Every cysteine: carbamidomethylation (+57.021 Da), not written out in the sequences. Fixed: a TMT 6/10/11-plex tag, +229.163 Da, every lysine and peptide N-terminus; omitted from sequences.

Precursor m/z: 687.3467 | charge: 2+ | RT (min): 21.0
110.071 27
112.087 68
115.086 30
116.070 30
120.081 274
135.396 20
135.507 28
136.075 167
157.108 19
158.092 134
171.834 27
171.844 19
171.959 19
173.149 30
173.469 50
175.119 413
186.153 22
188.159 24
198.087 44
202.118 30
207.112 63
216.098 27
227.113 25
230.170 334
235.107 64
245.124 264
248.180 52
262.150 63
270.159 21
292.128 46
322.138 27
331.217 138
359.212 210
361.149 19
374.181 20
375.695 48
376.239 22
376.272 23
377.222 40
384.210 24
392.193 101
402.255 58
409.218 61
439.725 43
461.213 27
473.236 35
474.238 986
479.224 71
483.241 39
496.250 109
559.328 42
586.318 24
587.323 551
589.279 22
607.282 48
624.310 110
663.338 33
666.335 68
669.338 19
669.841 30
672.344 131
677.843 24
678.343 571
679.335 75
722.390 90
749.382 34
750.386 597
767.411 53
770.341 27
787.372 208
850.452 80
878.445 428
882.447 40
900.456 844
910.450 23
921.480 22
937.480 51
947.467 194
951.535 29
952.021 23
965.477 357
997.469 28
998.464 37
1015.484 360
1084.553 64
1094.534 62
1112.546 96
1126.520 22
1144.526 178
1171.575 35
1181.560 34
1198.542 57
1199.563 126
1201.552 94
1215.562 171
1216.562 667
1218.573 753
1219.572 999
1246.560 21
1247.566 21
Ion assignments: 112.087 [imm. R-17], 120.081 [imm. F], 136.075 [imm. Y], 157.108 [y1-18], 158.092 [y1-17], 175.119 [y1], 198.087 [int(QS-18)], 207.112 [int(SF-28)], 216.098 [int(QS)], 230.170 [whole tag], 235.107 [int(SF)], 245.124 [y2-17], 262.150 [y2], 292.128 [int(YQ)], 322.138 [int(SFS)], 331.217 [a1], 359.212 [b1], 392.193 [y3-17], 409.218 [y3], 474.238 [b2], 479.224 [y4-17], 496.250 [y4], 559.328 [a3], 587.323 [b3], 607.282 [y5-17], 624.310 [y5], 678.343 [precursor-18^2+], 722.390 [a4], 750.386 [b4], 770.341 [y6-17], 787.372 [y6], 850.452 [a5], 878.445 [b5], 882.447 [y7-18], 900.456 [y7], 937.480 [a6], 947.467 [b6-18], 965.477 [b6], 997.469 [y8-18], 998.464 [y8-17], 1015.484 [y8], 1084.553 [a7], 1094.534 [b7-18], 1112.546 [b7], 1181.560 [b8-18]
Candidate: EDLYQSFSR - 99%
Calculated monoisotopic mass: 1372.6826 Da | Share of listed intensity explained: 65% | Backbone bonds with an ion: 8 of 8 | Taxon: Chaetomium thermophilum | Measured neutral mass: 1372.679 Da | Order not shown by the fragments: none

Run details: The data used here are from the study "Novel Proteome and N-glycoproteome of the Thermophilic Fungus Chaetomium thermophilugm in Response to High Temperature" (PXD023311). The sample originates from Thermochaetoides thermophila. Recorded for this sample: strain: CGMCC 3.17990; material: mycelium; medium: CCM medium; time: 3 days growth; temperature: 30, 50 and 55 °C mixed in one TMT set; fraction: 16. The digestion used trypsin. How were the spectra acquired? On Q Exactive Plus, using HCD.